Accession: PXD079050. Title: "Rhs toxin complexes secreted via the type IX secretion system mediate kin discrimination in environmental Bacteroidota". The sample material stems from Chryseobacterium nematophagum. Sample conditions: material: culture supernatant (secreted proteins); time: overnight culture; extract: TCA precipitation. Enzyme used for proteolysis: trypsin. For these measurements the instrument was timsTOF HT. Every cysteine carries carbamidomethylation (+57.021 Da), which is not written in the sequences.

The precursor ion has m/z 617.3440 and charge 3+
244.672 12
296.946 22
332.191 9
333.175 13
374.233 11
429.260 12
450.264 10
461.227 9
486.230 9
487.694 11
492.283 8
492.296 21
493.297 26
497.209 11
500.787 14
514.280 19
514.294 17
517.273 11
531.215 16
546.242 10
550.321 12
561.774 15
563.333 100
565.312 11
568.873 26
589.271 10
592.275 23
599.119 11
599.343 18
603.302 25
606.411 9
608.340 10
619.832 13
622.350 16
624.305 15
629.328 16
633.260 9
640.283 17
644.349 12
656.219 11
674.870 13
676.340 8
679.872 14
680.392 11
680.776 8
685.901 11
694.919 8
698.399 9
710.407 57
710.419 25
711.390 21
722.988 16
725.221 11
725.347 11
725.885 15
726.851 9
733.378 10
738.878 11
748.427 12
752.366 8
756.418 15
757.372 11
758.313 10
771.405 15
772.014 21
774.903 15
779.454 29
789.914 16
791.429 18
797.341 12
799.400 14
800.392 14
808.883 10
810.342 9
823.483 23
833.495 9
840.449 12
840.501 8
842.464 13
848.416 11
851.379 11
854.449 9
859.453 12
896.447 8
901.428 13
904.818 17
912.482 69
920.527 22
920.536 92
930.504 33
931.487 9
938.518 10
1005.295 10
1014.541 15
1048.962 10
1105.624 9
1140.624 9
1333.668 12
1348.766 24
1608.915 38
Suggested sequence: EYGLKPELPLFAFIGR
Estimated confidence: 90%
Modified residues: none
Molecular formula: C90H136N20O22
Error: -2.0 ppm
Share of listed intensity explained: 32%
From protein: Glycogen synthase (glgA, A0A3M7TH12)
Location: 282-297
Precursor neutral mass: 1849.010 Da
Order taken from the database: E1-Y2, G3-L8, F13-R16
Peak assignments: 492.296 = y4, 514.280 = b9^2, 550.321 = int(PELPL), 563.333 = y5, 644.349 = b11^2, 679.872 = b12^2, 685.901 = y12-NH3^2, 710.407 = y6, 779.454 = y14^2, 799.400 = b7-H2O, 800.392 = b7-NH3, 823.483 = y7, 912.482 = b8-H2O, 920.536 = y8, 930.504 = b8, 1140.624 = b10